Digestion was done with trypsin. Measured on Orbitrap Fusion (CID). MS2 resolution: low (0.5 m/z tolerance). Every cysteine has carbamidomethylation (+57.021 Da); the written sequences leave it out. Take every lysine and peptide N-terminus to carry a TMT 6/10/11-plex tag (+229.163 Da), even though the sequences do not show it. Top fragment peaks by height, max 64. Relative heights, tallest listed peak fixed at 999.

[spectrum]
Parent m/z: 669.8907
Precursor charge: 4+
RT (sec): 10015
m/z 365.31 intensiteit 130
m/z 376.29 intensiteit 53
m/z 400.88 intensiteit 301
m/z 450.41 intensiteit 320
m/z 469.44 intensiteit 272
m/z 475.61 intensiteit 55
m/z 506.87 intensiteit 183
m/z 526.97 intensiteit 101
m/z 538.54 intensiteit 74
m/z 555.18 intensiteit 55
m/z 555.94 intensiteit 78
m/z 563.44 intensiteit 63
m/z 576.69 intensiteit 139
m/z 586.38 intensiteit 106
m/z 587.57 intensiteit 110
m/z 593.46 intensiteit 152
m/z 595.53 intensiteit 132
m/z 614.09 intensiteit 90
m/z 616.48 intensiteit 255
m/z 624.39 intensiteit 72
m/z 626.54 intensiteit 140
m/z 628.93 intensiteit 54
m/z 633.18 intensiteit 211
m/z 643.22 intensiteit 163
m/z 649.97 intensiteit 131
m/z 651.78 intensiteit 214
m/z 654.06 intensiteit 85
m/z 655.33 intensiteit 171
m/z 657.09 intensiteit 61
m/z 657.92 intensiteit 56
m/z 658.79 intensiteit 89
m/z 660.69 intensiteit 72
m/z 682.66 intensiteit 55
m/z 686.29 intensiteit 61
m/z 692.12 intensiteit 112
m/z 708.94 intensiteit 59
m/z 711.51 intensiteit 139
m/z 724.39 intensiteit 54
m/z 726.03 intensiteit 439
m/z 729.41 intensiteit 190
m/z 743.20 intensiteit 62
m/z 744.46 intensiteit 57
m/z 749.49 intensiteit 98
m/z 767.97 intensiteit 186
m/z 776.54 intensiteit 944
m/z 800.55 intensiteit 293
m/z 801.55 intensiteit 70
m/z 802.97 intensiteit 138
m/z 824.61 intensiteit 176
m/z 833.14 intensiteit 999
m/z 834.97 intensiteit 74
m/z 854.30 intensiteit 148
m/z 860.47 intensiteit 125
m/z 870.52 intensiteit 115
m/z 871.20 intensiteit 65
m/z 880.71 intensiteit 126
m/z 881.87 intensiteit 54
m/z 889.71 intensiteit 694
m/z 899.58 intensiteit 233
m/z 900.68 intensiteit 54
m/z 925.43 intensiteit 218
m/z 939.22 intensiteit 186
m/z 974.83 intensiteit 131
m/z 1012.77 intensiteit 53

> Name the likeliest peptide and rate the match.
TLTAIAVILTNFHDGRPLPIER
How sure: 99%

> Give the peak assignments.
  833.14 y_14(2+)
  776.54 y_13(2+)
  889.71 y_15(2+)
  726.03 y_12(2+)
  450.41 b_7(2+)
  400.88 b_6(2+)
  800.55 b_6
  469.44 y_8(2+)
  616.48 b_4
  899.58 b_7
  729.41 b_5
  939.22 y_16(2+)
  626.54 y_16(3+)
  711.51 b_5-H2O or y_19(3+)
  595.53 y_10(2+)
  974.83 y_17(2+)
  880.71 y_7 or y_15-H2O(2+)
  870.52 b_14(2+)
  526.97 y_9(2+)
  801.55 b_6 iso1
  744.46 b_12(2+)
  724.39 y_6
  900.68 b_7 iso1
  1012.77 b_8